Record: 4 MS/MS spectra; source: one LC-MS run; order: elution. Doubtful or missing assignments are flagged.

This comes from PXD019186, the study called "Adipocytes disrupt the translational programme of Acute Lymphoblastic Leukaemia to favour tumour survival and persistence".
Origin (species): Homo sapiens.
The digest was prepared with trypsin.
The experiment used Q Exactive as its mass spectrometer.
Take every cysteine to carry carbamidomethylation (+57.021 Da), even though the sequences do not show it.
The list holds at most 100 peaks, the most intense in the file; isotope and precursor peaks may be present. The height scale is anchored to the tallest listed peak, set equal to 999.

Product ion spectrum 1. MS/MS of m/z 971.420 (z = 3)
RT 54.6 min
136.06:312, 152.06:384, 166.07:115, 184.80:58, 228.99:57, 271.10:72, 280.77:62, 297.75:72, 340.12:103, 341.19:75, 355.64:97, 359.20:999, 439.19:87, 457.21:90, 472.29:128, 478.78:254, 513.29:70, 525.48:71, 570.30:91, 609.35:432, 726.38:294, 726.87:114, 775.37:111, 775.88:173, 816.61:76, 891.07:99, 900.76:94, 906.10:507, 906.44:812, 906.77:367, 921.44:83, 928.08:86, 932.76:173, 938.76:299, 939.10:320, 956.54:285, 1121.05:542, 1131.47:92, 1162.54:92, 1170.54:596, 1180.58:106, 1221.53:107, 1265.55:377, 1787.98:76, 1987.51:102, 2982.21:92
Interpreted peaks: b4-H2O = 271.10, y3-H2O = 341.19, y3 = 359.20, b6-H2O = 457.21, y4 = 472.29, y8^2 = 478.78, y10-H3PO4^2 = 570.30, y5 = 609.35, y13-H3PO4^2 = 726.38, y13^2 = 775.37, precursor-H3PO4^3 = 938.76, precursor-H3PO4^3+i = 939.10, y8 = 956.54, y21-H3PO4^2 = 1170.54, b14-H3PO4 = 1265.55
Match: SGSGSVGNGSSRYS(ph)PSQNS(ph)PIHHIPSR (confidence 60%); or SGSGSVGNGSS(ph)RYSPSQNS(ph)PIHHIPSR (confidence 10%); or SGSGSVGNGS(ph)SRYSPSQNS(ph)PIHHIPSR (confidence 10%)
The doubt is over which residue is modified.
Protein match: Bcl-2-associated transcription factor 1 (BCLAF1, Q9NYF8); Measured neutral mass: 2911.238 Da

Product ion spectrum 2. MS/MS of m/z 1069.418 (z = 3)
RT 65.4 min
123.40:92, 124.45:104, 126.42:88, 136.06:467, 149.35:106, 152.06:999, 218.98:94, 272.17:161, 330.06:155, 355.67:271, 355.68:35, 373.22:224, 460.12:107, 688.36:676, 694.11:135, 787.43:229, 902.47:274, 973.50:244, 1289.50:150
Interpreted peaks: -
Match: unidentified
Measured neutral mass: 3205.232 Da

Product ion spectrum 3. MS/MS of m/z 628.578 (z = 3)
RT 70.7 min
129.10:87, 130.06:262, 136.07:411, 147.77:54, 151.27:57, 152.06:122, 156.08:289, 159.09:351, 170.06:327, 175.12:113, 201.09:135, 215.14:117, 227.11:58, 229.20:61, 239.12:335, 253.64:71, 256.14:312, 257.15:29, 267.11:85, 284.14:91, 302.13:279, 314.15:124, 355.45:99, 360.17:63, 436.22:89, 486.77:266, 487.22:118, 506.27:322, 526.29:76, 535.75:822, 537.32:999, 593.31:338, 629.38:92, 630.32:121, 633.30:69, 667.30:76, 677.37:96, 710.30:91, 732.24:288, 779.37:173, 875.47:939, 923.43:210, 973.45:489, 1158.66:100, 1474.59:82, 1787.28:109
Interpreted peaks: y1 = 175.12, b2 = 239.12, y4^2 = 253.64, y4 = 506.27, y5 = 593.31, y7 = 779.37, y9 = 923.43
Match: THS(ph)TSSS(ph)LGSGESPFSR (confidence 15%); or THSTSS(ph)S(ph)LGSGESPFSR (confidence 10%); or THS(ph)TSS(ph)SLGSGESPFSR (confidence 10%); or THSTS(ph)SS(ph)LGSGESPFSR (confidence 10%)
The doubt is over which residue is modified.
Measured neutral mass: 1882.712 Da

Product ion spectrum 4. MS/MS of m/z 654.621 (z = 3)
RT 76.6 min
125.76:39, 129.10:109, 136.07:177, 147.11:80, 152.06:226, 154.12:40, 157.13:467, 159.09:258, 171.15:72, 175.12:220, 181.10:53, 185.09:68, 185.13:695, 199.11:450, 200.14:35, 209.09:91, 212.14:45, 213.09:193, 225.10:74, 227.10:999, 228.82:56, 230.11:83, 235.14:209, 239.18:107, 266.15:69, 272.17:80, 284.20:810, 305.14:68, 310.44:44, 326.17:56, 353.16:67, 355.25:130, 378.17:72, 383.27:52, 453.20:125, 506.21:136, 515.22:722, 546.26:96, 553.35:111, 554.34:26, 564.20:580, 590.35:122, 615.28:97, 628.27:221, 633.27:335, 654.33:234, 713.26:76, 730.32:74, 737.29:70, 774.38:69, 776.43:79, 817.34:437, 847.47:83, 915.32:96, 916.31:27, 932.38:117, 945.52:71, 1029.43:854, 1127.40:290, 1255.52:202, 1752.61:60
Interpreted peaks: a2 = 157.13, y1 = 175.12, internal-PD-CO = 185.09, b2 = 185.13, internal-PE-CO = 199.11, internal-PE-H2O = 209.09, internal-PD = 213.09, internal-PE = 227.10, b3 = 284.20, internal-VPE = 326.17, b4 = 383.27, internal-PEPE = 453.20, y9-H3PO4^2 = 515.22, y4 = 546.26, y9^2 = 564.20, y5-H3PO4 = 615.28, y11-H3PO4^2 = 628.27, y5 = 713.26, y6-H3PO4 = 730.32, y7-H3PO4 = 817.34, y7 = 915.32, y8-H3PO4 = 932.38, y9-H3PO4 = 1029.43, y9 = 1127.40, y11-H3PO4 = 1255.52
Match: ALVVPEPEPDSDS(ph)NQER (confidence 99%)
Chemical formula: C78H125N22O35P; Explained intensity: 69%; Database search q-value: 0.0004; Protein match: E3 ubiquitin-protein ligase BRE1A (RNF20, Q5VTR2); Measured neutral mass: 1960.841 Da